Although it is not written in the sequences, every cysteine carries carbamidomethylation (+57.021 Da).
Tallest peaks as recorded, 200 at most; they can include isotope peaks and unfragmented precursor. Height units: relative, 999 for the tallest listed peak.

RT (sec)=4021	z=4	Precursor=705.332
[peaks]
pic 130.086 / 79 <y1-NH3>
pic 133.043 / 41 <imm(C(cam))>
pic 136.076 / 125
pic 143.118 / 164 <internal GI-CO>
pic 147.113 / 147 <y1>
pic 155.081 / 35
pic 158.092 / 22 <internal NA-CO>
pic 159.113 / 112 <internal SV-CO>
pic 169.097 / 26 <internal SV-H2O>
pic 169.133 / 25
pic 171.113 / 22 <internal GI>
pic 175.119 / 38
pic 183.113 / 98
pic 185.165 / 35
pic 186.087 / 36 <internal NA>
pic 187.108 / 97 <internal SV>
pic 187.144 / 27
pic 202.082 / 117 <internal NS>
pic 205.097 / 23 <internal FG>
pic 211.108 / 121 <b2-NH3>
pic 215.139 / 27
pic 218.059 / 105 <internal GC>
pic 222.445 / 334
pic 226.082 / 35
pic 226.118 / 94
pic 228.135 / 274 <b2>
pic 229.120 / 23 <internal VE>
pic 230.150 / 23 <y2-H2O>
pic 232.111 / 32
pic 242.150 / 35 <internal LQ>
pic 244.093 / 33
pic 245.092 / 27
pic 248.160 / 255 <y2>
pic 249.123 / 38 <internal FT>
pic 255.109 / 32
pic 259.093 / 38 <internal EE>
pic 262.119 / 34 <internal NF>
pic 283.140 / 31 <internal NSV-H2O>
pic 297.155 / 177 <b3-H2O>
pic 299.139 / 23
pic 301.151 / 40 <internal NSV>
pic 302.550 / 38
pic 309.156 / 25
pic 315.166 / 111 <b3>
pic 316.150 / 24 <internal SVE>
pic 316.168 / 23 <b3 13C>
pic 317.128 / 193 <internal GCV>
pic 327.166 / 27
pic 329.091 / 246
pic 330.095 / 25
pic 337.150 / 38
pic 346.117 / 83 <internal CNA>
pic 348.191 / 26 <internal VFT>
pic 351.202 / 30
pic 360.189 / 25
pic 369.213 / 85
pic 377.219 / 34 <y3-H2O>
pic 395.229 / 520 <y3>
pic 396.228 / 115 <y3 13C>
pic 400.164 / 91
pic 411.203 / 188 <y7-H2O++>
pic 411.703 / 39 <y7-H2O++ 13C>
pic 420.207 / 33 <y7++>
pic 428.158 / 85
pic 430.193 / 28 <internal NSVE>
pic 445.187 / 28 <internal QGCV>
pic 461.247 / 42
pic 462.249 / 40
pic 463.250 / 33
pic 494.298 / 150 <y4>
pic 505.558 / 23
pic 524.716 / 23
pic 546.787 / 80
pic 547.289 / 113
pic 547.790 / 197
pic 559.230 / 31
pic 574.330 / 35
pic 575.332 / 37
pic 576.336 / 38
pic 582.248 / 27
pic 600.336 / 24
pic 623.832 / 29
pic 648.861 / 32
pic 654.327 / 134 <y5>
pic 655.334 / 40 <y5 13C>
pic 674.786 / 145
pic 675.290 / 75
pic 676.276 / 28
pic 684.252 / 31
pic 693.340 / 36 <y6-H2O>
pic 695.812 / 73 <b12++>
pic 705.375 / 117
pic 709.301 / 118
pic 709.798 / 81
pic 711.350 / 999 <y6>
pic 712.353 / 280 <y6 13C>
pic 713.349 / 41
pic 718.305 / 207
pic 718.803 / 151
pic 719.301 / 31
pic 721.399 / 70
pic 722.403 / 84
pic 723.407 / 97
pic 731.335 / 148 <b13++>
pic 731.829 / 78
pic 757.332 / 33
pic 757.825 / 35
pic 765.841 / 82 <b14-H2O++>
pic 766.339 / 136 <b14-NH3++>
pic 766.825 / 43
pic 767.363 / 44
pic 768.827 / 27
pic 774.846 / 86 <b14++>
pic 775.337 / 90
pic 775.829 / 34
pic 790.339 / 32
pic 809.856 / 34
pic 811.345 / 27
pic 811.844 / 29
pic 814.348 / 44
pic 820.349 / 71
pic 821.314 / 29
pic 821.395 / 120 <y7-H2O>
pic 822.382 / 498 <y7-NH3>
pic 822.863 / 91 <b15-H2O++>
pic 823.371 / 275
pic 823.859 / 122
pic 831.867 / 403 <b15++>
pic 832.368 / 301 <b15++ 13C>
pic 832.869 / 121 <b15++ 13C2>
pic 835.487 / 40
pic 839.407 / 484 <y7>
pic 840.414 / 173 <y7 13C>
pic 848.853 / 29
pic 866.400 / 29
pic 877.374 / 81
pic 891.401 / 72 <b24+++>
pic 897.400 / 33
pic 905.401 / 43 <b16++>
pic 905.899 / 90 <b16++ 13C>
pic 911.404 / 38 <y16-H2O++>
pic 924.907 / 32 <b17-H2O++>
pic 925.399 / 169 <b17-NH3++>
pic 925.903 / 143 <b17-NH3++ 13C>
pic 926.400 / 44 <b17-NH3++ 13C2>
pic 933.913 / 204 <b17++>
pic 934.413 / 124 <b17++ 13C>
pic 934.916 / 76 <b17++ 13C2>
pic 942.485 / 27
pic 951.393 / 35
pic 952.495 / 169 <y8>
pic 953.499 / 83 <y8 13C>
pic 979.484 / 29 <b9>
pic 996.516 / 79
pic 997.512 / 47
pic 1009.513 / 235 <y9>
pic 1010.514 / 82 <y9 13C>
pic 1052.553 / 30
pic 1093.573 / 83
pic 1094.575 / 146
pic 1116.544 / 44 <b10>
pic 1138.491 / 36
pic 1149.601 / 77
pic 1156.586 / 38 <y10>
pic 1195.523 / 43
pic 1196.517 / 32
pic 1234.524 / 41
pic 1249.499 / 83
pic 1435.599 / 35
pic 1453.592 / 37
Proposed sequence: INSVEEGIHHCNASNFGLQGCVFTK
Match probability: 99%
Theoretical neutral mass: 2817.2963 Da
Backbone bonds with an ion: 17 of 24
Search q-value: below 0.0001
Protein: NADP-dependent glyceraldehyde-3-phosphate dehydrogenase (KK1_038102, A0A151RDE3)
Precursor neutral mass: 2817.299 Da
Order not fixed by the main ion series: I1-N2, V4-H9, C11-N12

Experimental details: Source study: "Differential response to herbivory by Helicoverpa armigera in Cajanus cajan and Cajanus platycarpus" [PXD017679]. Origin (species): Cajanus cajan. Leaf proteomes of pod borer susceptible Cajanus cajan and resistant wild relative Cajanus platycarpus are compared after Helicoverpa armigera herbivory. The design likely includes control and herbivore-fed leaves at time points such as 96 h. The sample: material: leaf. Digestion of the proteins employed trypsin. Run on Q Exactive HF.